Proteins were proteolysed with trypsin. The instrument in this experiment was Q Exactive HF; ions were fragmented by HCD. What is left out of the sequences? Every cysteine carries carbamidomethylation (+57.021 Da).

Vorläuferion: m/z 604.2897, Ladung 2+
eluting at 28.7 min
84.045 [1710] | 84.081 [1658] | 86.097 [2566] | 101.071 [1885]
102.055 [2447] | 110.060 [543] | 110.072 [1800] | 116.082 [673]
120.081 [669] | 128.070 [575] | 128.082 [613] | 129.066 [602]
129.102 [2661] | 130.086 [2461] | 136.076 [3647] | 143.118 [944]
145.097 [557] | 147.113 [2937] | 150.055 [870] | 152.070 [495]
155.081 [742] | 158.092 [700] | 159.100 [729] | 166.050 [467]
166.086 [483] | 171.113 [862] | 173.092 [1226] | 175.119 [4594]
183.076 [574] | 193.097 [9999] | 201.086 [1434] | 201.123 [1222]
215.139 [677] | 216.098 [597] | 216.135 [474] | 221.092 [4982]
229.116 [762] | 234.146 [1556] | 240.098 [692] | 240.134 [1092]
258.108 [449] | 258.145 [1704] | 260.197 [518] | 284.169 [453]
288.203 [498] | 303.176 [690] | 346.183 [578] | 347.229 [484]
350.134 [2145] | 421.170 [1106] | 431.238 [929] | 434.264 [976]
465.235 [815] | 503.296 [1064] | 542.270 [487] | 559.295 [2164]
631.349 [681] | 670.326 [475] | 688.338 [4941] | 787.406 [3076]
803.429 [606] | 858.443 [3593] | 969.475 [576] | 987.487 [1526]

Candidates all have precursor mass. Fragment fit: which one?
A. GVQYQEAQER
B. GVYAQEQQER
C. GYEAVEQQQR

C
b and y ions matched in the spectrum: 1 for A, 1 for B and 11 for C.

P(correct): 99%
Explained peaks: E-H2O immonium at 84.045, Q immonium at 101.071, E immonium at 102.055, Y immonium at 136.076, int. AV-CO at 143.118, y1-NH3 at 158.092, int. AV at 171.113, int. EA-CO at 173.092, y1 at 175.119, int. EA-H2O at 183.076, a2 at 193.097, int. EA at 201.086, int. VE-CO at 201.123, b2 at 221.092, int. VE at 229.116, int. EQ-H2O at 240.098, int. EQ at 258.108, y2 at 303.176, b3 at 350.134, b4 at 421.170, y3 at 431.238, y4-NH3 at 542.270, y4 at 559.295, y5-H2O at 670.326, y5 at 688.338, y6 at 787.406, y7 at 858.443, y8-H2O at 969.475, y8 at 987.487